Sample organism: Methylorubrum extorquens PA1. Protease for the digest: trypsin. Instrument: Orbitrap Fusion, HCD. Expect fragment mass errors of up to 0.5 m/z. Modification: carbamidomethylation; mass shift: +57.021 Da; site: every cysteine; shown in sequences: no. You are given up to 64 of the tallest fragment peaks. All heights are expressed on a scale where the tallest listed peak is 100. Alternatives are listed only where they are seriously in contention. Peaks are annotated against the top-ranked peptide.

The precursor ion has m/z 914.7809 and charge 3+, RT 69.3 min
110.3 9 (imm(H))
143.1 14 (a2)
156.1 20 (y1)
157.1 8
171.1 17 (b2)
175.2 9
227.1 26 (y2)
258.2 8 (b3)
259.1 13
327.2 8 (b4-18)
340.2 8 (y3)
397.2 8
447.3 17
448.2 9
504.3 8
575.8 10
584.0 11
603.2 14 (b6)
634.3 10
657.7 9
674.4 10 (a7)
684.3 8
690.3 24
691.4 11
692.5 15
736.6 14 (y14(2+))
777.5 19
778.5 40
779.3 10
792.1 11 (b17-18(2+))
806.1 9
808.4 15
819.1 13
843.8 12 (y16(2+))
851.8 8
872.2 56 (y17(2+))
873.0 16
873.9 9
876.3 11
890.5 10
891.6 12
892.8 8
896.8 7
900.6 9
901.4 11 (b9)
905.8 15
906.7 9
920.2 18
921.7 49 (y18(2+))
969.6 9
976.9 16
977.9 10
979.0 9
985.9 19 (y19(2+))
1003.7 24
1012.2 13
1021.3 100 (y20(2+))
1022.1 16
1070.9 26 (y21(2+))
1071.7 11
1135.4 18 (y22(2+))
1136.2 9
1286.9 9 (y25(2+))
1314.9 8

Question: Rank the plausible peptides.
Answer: VASSEEVAQVGTISANGDKEIGEMIAH
Match probability: 99%

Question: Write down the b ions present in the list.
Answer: b2, b3, b6 and b9.

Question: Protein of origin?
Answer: Chaperonin GroEL (groEL, A0A1S1NYT7), residues 138 to 164; the same sequence is also encoded elsewhere (other genes: 2).